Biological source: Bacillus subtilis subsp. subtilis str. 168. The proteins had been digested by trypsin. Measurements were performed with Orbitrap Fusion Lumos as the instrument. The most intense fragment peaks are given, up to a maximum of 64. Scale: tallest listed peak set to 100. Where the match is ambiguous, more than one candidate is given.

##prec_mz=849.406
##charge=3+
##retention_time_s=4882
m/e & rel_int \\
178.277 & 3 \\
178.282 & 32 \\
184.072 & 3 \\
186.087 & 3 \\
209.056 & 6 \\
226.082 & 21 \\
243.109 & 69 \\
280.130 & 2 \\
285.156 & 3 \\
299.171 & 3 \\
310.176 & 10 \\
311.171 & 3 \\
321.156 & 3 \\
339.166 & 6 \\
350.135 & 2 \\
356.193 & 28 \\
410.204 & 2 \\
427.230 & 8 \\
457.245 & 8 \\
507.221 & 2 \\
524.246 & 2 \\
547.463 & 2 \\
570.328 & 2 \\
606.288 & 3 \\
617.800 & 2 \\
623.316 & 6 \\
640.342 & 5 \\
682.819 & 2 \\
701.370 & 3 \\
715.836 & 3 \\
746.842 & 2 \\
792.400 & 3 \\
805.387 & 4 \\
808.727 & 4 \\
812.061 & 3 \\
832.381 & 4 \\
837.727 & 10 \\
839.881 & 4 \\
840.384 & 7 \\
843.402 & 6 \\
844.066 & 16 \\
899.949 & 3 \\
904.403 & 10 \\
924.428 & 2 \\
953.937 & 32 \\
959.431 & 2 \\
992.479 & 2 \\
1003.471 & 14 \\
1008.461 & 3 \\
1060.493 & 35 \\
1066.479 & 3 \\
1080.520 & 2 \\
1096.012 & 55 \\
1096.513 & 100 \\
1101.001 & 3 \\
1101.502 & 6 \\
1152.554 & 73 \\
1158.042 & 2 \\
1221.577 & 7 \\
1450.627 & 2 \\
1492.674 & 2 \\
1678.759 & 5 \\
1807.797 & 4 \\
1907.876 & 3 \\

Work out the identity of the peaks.
310.18 is y2, 457.25 is y3, 570.33 is y4, 701.37 is y5, 617.80 is y9++, 1492.67 is y11, 746.84 is y11++, 1678.76 is y12, 839.88 is y12++, 1807.80 is y13, 904.40 is y13++, 953.94 is y14++, 1003.47 is y15++, 1060.49 is y16++, 1096.01 is y17++, 1152.55 is y18++, 243.11 is b2, 356.19 is b3, 427.23 is b4, 640.34 is b6, 226.08 is b2-NH3, 339.17 is b3-NH3, 410.20 is b4-NH3, 524.25 is b5-NH3, 623.32 is b6-NH3, 843.40 is prec-H2O+++, 186.09 is internal-AN, 285.16 is internal-ANV, 299.17 is internal-LAN, 840.38 is y12++ M+1, 1096.51 is y17++ M+1

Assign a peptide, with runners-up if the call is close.
NQLANVVEWEEFRDDMIFYK, probability 99%

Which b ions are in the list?
b2, b3, b4 and b6.

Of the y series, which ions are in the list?
y2, y3, y4, y5, y9, y11, y12, y13, y14, y15, y16, y17 and y18.

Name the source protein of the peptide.
Uncharacterized protein YdjI (ydjI, O34789), residues 6 to 25.

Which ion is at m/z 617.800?
Ion: y9++. m/z: 617.800. Corresponds to the last 9 residues (FRDDMIFYK), charge 2+.